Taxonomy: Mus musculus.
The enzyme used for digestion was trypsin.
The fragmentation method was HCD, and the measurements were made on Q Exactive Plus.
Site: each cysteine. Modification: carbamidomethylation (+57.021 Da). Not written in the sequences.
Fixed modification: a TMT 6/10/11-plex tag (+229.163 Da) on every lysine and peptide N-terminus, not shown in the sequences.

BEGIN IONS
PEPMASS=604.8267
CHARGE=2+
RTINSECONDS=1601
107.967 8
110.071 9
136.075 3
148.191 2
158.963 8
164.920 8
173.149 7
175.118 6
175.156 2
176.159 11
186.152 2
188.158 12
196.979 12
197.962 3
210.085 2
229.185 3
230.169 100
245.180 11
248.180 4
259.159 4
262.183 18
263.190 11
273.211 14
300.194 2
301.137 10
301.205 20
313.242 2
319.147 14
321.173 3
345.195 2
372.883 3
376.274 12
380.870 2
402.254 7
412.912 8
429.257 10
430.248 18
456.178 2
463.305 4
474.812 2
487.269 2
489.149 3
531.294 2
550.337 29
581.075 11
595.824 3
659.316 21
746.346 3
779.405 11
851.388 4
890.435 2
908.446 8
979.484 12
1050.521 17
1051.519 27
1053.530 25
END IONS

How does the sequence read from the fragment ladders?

Precursor m/z 604.8267, charge 2+, neutral mass 1207.639 Da.

y fragments, read from the C-terminus, starting with one water and one proton (19.018):
y1 376.274: +357.256 = K(+229.16)
y2 463.305: +87.031 = S
y3 550.337: +87.032 = S
y ion 779.405: +229.068 = possibly D + N (order not shown)
y ion 908.446: +129.041 = E
From the last y ion up to MH+: 300.20 = A with the terminal +229.16

b ladder as read from the N-terminus, with a proton (1.007) as the base:
b1 301.205: +300.198 = A with the terminal +229.16
b2 430.248: +129.043 = E
b3 487.269: +57.021 = G
b5 659.316: +172.047 = possibly D + G (order not shown)
b6 746.346: +87.030 = S
From the final b ion to the whole peptide (MH+ minus water): 444.29 = possibly K(+229.16) + S (order not shown)

Result: AEG[gap 172.047]SSK, incomplete where a mass is shown.

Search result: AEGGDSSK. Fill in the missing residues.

Gap 172.047 -> GD (172.048)
Total: 1207.645 Da calculated, 1207.639 Da from the precursor.

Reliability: confident
Assigned peaks:
mz,ion
230.169,cleaved tag
273.211,a1
301.205,b1
376.274,y1
402.254,a2
430.248,b2
463.305,y2
487.269,b3
550.337,y3
595.824,precursor-H2O++
659.316,b5
746.346,b6
779.405,y6
890.435,y7-H2O
908.446,y7